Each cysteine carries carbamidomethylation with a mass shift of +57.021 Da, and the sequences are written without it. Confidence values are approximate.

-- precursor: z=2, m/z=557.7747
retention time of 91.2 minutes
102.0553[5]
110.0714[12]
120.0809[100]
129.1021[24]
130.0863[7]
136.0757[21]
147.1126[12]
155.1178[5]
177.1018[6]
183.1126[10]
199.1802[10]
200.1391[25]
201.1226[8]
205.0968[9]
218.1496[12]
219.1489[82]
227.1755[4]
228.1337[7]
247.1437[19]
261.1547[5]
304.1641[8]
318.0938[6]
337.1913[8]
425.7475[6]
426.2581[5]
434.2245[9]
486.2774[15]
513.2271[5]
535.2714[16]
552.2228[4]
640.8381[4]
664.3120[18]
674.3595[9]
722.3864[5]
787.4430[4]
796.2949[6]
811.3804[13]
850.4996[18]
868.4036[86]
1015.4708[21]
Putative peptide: VFGFETSEAK [0.99]
Elemental formula: C51H75N11O17 | Theoretical neutral mass: 1113.5342 Da | Precursor mass error: +0.5 ppm | Species: Homo sapiens | Termini: one end was not made by the enzyme | Residues the ladder does not order: S7-E8
Annotated peaks: 102.0553 is Imm-E | 120.0809 is Imm-F | 129.1021 is y1-H2O | 130.0863 is y1-NH3 | 147.1126 is y1 | 177.1018 is FG-CO internal | 200.1391 is y2-H2O | 201.1226 is y2-NH3 | 205.0968 is FG internal | 218.1496 is y2 | 219.1489 is a2 | 247.1437 is b2 | 304.1641 is b3 | 434.2245 is y4 | 535.2714 is y5 | 664.3120 is y6 | 811.3804 is y7 | 868.4036 is y8 | 1015.4708 is y9

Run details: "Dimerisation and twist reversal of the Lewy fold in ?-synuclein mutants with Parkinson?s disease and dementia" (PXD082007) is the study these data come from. The sample derives from Homo sapiens. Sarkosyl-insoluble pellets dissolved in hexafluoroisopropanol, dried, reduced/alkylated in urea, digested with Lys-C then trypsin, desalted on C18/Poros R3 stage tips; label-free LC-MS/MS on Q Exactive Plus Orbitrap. Sample conditions: material: brain; extract: sarkosyl-insoluble fraction; method: label-free LC-MS/MS, Q Exactive Plus. The proteins had been digested by trypsin. Fragmentation = HCD.